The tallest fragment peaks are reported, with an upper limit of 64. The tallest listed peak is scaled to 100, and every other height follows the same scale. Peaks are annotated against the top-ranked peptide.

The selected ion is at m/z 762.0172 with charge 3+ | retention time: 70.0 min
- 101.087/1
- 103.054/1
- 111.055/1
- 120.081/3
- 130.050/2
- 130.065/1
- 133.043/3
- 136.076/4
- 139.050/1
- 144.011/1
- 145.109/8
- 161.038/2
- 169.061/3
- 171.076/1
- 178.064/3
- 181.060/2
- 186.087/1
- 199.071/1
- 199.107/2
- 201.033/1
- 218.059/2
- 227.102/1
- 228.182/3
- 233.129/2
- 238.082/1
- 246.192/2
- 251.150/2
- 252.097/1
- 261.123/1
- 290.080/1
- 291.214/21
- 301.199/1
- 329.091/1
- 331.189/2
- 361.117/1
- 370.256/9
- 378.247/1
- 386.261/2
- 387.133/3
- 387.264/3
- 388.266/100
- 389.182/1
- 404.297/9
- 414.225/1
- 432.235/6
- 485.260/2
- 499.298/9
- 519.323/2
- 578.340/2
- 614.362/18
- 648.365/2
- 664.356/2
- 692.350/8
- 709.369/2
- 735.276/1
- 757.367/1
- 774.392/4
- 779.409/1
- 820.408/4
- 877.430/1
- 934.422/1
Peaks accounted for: [(133.043, "immonium C(cam)"), (136.076, "immonium Y"), (145.109, "tag ion"), (186.087, "int QG"), (199.107, "int TP"), (218.059, "int GC[Carbamidomethyl]"), (227.102, "int PE"), (233.129, "int PY-28"), (261.123, "int PY"), (290.080, "int C[Carbamidomethyl]E"), (291.214, "y1"), (331.189, "b1"), (361.117, "int C[Carbamidomethyl]EA"), (370.256, "y2-18"), (387.133, "int C[Carbamidomethyl]PE"), (388.266, "y2"), (389.182, "int PYQ"), (414.225, "b2-18"), (432.235, "b2"), (499.298, "y3-18"), (614.362, "y4"), (664.356, "a4"), (692.350, "b4"), (735.276, "int PYQGC[Carbamidomethyl]E"), (757.367, "y5-17"), (774.392, "y5"), (820.408, "b5"), (877.430, "b6"), (934.422, "y6")]
Interpretation: [iTRAQ4plex]-WTPYQGC[Carbamidomethyl]EALC[Carbamidomethyl]C[Carbamidomethyl]PEPK[iTRAQ4plex]
ID confidence: 0.99
Alternatives: -
Formula: C94[13C]6H150N24[15N]2O29S3; Mass error: -3.0 ppm; Intensity explained: 78%; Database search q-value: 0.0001; From protein: C4b-binding protein alpha chain (C4BPA, P04003); Protein positions: 354-369; Species: Homo sapiens; Observed mass: 2283.030 Da

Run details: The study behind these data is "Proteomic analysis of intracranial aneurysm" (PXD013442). The sample was obtained from Homo sapiens. Experimental condition: material: brain vessel tissue; groups in itraq mix: control and three intracranial aneurysm subgroups (pooled). Digestion of the proteins employed trypsin. Tandem mass spectra were obtained on LTQ Orbitrap by means of HCD fragmentation.